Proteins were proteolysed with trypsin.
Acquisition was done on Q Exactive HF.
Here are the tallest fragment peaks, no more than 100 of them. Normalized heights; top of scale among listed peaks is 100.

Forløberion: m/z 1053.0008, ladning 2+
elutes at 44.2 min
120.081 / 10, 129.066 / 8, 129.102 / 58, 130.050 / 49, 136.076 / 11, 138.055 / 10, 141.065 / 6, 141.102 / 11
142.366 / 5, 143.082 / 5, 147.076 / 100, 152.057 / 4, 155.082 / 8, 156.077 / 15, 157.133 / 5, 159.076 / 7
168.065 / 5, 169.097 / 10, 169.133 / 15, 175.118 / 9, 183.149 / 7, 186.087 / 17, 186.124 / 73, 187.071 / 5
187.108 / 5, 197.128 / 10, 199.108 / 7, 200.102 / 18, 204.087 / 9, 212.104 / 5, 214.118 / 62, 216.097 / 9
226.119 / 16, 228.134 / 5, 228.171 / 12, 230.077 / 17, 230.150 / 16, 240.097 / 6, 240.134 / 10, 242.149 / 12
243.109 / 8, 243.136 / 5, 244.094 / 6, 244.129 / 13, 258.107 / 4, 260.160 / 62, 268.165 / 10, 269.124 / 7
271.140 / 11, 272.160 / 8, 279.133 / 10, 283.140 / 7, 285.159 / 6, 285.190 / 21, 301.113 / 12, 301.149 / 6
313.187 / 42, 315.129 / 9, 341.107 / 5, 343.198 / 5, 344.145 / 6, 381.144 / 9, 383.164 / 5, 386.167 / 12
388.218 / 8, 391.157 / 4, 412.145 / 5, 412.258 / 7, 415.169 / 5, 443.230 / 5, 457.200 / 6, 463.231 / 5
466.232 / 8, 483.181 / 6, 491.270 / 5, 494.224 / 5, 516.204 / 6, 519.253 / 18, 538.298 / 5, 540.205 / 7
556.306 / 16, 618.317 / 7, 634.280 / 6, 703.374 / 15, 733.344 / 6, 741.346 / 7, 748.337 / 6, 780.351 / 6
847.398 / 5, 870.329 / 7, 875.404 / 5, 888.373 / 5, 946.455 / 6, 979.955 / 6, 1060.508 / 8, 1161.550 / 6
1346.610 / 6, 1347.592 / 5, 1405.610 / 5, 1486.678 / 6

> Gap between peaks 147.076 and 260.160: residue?
The gap amounts to 113.084; the matching residue is leucine or isoleucine (L/I) at residue mass 113.084.

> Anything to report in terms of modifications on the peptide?
The answer is no.

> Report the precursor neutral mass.
2103.987 Da, calculated as (m/z − 1.00728) × 2.

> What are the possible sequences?
#1 NVVKDFGADNTGQNDAAGAIQ (prob. 0.99)

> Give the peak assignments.
147.08 → y1
186.12 → a2
260.16 → y2
214.12 → b2
130.05 → y1-NH3
313.19 → b3
285.19 → a3
200.10 → internal-AAG
230.08 → internal-DN
186.09 → internal-GQ
556.31 → b5
703.37 → b6
244.13 → internal-KD
228.17 → internal-VK
301.11 → internal-ADN
242.15 → y2-H2O
271.14 → internal-AAGA
120.08 → imm(F)
315.13 → internal-DAAG
216.10 → internal-NT
1060.51 → b10
388.22 → y4
129.07 → y1-H2O
243.11 → internal-QN
159.08 → internal-TG
741.35 → y8-H2O
1161.55 → b11
1346.61 → b13
946.46 → b9
979.96 → b20^2+
141.07 → internal-TG-H2O
538.30 → b5-H2O
343.20 → internal-VKD
143.08 → internal-AA
243.14 → y2-NH3
187.07 → internal-AD
391.16 → internal-DFGA
258.11 → internal-DAA